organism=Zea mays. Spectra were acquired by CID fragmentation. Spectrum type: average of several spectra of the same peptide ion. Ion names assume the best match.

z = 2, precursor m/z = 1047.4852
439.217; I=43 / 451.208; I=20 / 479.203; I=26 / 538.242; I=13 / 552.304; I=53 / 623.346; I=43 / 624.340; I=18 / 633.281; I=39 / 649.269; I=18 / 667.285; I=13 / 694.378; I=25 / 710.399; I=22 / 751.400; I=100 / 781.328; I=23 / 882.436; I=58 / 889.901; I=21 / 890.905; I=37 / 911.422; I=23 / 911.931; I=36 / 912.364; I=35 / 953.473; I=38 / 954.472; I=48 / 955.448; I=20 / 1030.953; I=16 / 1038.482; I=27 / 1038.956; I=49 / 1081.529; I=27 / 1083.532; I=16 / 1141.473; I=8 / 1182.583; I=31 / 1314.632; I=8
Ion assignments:
451.208,a4
479.203,b4
552.304,y4
623.346,y5
624.340,y5 isotope
649.269,b6-H2O
667.285,b6
694.378,y6
751.400,y7
781.328,b7
882.436,y8
889.901,y16++
912.364,b8
953.473,y9
1038.956,p-NH3++
1081.529,y10
1141.473,b10
1182.583,y11
Rank 1: SEVYSTNMTQAMGAALTYR
Confidence: 0.99
Not ruled out: none
Formula: C88H140N24O31S2